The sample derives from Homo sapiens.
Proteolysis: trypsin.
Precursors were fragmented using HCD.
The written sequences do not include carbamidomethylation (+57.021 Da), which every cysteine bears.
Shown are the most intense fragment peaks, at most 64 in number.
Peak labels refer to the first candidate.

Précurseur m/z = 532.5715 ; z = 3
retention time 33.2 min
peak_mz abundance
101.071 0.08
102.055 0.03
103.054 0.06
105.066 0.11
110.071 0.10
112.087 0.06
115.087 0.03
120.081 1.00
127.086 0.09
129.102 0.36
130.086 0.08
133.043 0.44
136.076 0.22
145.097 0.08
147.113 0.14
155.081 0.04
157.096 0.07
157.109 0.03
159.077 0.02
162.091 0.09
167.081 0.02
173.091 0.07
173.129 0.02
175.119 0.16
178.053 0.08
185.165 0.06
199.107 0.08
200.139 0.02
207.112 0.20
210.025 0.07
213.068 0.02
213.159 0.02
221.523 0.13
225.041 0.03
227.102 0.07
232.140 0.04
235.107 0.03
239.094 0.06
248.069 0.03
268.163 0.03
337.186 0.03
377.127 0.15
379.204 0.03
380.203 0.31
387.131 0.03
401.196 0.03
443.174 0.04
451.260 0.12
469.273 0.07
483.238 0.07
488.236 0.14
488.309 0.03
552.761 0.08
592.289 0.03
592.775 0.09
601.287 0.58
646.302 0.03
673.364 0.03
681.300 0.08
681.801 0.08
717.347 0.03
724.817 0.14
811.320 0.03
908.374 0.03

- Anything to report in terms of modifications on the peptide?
  No, there is none to report.

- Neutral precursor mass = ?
  M = (m/z − 1.00728) × 3 = 1594.693 Da.

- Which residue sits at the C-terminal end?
  Arginine (R)

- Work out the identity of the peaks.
  E immonium = 102.055, H immonium = 110.071, R-17 immonium = 112.087, F immonium = 120.081, C(cam) immonium = 133.043, y1-18 = 157.109, y1 = 175.119, internal PE-28 = 199.107, a2 = 207.112, internal PE = 227.102, y2 = 232.140, b2 = 235.107, internal SC = 248.069, b3-18 = 377.127, y3 = 379.204, y6^2+ = 380.203, internal CPE = 387.131, y10^3+ = 401.196, internal PETD = 443.174, y8^2+ = 488.236, y9^2+ = 552.761, y10-18^2+ = 592.289, y10-17^2+ = 592.775, y10^2+ = 601.287, y11^2+ = 681.300, y11^2+ M+1 = 681.801, y12^2+ = 724.817

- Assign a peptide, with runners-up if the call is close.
  FSCPETDSHRFGR (0.99)